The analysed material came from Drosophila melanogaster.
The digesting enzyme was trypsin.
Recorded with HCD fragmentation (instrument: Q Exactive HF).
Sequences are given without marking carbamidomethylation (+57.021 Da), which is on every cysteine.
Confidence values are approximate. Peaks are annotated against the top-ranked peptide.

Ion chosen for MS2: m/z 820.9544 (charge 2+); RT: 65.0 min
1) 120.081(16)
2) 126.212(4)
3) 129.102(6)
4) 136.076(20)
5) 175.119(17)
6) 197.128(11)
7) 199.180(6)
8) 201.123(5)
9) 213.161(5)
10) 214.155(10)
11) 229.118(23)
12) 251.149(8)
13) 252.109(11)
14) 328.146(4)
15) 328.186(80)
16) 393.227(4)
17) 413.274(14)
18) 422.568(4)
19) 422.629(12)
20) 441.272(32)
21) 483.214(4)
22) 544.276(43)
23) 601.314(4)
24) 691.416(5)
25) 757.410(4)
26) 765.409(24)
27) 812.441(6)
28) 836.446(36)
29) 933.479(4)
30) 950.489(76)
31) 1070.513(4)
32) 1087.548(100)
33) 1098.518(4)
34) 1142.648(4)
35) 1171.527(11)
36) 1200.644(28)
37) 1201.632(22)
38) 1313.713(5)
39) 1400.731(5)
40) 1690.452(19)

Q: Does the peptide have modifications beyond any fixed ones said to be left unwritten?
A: No, nothing to report.

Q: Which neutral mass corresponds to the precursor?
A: A neutral mass of 1639.894 Da follows from (m/z − 1.00728) × 2.

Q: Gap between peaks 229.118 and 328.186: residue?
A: The gap is 99.068, which matches valine (V), residue mass 99.068.

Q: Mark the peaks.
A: F immonium (120.081), y1 (175.119), a2 (201.123), int. VL (213.161), b2 (229.118), int. IH (251.149), int. HN (252.109), b3 (328.186), y3 (393.227), a4 (413.274), b4 (441.272), y10^2 (544.276), b6 (691.416), y7 (765.409), precursor-17^2 (812.441), y8 (836.446), y9 (950.489), y10-17 (1070.513), y10 (1087.548), y11 (1200.644), y12 (1313.713)

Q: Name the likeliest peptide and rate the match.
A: IDVLIHNAGMALAFR
Probability: 99%
Competing matches: none found

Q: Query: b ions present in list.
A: b2, b3, b4 and b6.